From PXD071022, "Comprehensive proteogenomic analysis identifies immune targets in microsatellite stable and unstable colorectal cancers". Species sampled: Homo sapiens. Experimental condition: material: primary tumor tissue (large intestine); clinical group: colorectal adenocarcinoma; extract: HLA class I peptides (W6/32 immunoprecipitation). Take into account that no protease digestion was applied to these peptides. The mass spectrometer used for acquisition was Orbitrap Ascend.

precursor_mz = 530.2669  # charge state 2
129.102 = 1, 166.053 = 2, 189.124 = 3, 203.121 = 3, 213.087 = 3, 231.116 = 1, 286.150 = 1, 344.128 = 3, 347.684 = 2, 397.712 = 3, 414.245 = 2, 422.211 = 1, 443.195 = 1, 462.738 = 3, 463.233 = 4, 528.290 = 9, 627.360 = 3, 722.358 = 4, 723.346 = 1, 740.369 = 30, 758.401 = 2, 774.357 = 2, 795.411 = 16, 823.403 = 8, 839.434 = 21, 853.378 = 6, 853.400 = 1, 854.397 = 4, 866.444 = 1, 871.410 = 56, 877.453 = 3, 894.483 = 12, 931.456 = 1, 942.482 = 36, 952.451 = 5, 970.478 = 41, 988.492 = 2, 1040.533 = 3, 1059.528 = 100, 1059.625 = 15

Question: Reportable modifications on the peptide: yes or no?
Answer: No, there is none to report.

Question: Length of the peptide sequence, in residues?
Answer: Length: 9 residues.

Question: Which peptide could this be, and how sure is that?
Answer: {"REKNPDMVA": 0.99}

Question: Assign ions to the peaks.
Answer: 189.124 (y2), 286.150 (b2), 414.245 (b3), 528.290 (b4), 740.369 (b6), 871.410 (b7), 970.478 (b8), 722.358 (b6-H2O), 723.346 (b6-NH3), 853.400 (b7-H2O), 942.482 (a8), 1059.528 (precursor), 344.128 (int(PDM)), 443.195 (int(PDMV))

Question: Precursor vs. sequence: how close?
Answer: Calculation gives m/z 530.2662, hence an error of +1.3 ppm.